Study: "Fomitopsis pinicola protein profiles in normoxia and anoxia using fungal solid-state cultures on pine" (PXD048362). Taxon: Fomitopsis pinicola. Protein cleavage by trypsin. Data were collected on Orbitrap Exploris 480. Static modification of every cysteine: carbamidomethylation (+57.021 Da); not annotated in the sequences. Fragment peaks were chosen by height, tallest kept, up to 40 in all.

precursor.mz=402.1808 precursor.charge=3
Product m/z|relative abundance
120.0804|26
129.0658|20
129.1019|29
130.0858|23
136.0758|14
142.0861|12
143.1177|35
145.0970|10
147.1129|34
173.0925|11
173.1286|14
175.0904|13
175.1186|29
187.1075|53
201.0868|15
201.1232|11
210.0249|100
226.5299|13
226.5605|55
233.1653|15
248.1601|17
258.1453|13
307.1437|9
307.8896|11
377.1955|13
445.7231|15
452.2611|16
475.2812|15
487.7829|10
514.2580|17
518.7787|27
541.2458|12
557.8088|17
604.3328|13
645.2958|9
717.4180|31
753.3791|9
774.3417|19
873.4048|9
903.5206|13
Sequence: MAEVEMHAMR (prob. 90%)
PTMs: none
Elemental formula: C48H81N15O15S3
Monoisotopic mass: 1203.5199 Da
Bonds covered: 6 of 9
From protein: Cytochrome b5 heme-binding domain-containing protein (FOMPIDRAFT_1138891, S8ERQ4)
Protein positions: 161-170
Precursor neutral mass: 1203.521 Da
Residues whose order the peaks leave open: M1-E3, A8-M9
Explained peaks: a2 = 175.09; y1 = 175.12; y3 = 377.20; y4 = 514.26; y5 = 645.30; y6 = 774.34; y7 = 873.40